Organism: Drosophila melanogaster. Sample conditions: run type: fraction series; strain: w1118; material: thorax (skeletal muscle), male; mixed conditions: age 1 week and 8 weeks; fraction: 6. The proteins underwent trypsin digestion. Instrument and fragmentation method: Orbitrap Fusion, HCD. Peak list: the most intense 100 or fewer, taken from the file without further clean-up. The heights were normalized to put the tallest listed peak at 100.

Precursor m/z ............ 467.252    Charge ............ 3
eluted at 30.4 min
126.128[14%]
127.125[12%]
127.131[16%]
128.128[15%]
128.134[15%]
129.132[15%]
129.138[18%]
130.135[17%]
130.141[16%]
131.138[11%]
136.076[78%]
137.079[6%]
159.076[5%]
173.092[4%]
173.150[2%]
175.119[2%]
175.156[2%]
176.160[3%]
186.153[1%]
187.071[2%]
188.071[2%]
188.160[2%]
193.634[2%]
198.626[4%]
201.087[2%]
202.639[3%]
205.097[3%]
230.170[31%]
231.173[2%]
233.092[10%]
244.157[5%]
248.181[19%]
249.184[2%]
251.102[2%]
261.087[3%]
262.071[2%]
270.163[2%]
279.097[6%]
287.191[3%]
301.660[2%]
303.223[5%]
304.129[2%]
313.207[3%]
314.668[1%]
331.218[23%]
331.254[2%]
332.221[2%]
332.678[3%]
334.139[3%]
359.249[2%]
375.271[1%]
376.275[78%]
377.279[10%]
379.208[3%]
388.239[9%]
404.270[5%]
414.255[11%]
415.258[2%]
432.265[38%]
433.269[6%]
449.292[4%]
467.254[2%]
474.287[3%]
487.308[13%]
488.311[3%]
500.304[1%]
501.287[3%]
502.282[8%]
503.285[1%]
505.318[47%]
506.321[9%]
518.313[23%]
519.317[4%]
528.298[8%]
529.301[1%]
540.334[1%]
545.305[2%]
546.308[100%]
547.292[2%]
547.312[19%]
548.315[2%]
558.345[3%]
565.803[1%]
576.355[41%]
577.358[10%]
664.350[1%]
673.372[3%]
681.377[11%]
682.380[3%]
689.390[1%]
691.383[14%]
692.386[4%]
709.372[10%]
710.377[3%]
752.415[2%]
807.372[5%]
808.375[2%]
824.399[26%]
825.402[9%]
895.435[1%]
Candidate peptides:
  [+229.1629]-TTNYDAEK[+229.1629] - 0.99
Elemental formula: C55[13C]8H100N12[15N]2O21
Monoisotopic mass: 1398.7397 Da
Intensity explained: 87%
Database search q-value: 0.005
Protein's organism: Drosophila melanogaster
Residues the ladder does not order: none
Annotation:
126.128 tag reporter
127.125 tag reporter
127.131 tag reporter
128.128 tag reporter
128.134 tag reporter
129.132 tag reporter
129.138 tag reporter
130.135 tag reporter
130.141 tag reporter
131.138 tag reporter
136.076 imm Y
137.079 imm Y iso1
159.076 int DA-CO
173.092 int AE-CO
187.071 int DA
201.087 int AE
230.170 whole tag
231.173 whole tag iso1
244.157 y2-H2O²⁺
251.102 int YD-CO
279.097 int YD
303.223 a1
331.218 b1
332.221 b1 iso1
359.249 y1-NH3
376.275 y1
377.279 y1 iso1
404.270 a2
414.255 b2-H2O
415.258 b2-H2O iso1
432.265 b2
433.269 b2 iso1
467.254 precursor³⁺
487.308 y2-H2O
488.311 y2-H2O iso1
505.318 y2
506.321 y2 iso1
518.313 a3
519.317 a3 iso1
528.298 b3-H2O
529.301 b3-H2O iso1
546.308 b3
547.312 b3 iso1
548.315 b3 iso2
558.345 y3-H2O
576.355 y3
577.358 y3 iso1
673.372 y4-H2O
681.377 a4
682.380 a4 iso1
691.383 y4
692.386 y4 iso1
709.372 b4
710.377 b4 iso1
807.372 b5-NH3
808.375 b5-NH3 iso1
824.399 b5
825.402 b5 iso1
895.435 b6